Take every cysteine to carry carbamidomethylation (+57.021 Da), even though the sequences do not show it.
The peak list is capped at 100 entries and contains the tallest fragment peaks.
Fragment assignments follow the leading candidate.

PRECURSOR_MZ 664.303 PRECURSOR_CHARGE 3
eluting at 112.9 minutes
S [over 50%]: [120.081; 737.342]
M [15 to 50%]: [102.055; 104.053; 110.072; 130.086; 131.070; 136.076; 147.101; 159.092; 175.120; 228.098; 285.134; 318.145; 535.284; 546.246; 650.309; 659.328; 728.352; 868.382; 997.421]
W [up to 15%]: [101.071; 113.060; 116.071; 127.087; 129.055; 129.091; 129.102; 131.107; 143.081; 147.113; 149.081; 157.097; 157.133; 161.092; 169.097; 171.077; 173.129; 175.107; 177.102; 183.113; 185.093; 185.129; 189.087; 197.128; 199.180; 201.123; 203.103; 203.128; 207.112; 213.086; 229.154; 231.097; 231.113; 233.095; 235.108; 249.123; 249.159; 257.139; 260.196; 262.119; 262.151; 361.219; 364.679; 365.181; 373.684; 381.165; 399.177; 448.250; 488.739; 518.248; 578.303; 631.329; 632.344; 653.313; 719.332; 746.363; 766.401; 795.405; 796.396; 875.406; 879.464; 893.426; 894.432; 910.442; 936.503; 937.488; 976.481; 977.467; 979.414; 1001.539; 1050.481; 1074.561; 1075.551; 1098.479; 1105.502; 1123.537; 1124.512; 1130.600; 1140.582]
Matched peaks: y(1) (175.120), y(2) (262.151), y(3) (361.219), y(4) (448.250), y(5) (535.284), y(6) (650.309), y(7) (737.342), y(8) (868.382), y(9) (997.421), y(10) (1098.479), b(2) (285.134), b(3) (399.177), b(4) (546.246), b(5) (659.328), b(6) (746.363), b(6)^2+ (373.684), b(7) (893.426), y(7)-18 (719.332), y(9)-18 (979.414), b(3)-18 (381.165), b(6)-18 (728.352), b(6)-18^2+ (364.679), b(8)-18^2+ (488.739), b(9)-18 (1105.502), a(2) (257.139), a(4) (518.248), internal-IS-28 (173.129), internal-IS-18 (183.113), internal-IS (201.123), internal-TE-28 (203.103), internal-SF-28 (207.112), internal-TE-18 (213.086), internal-TE (231.097), internal-FT-18 (231.113), internal-SF (235.108), internal-FT (249.123), internal-FN (262.119), imm. E (102.055), imm. M (104.053), imm. H (110.072), imm. F (120.081)
Candidate peptides:
* HFNFISFTEMSDSSVSR 99%
PTMs: none | Molecular formula: C87H127N23O29S | Theoretical neutral mass: 1989.8891 Da | Intensity explained: 55% | Backbone bonds with an ion: 15 of 16 | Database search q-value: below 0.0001 | Protein match: Uncharacterized protein (CHLRE_09g392282v5, A0A2K3DE97) | Taxon: Chlamydomonas reinhardtii | Neutral mass: 1989.887 Da

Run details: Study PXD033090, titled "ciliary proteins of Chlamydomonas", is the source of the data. The sample under study is from Chlamydomonas reinhardtii. The protease used was trypsin. Recorded with HCD fragmentation (instrument: Q Exactive HF).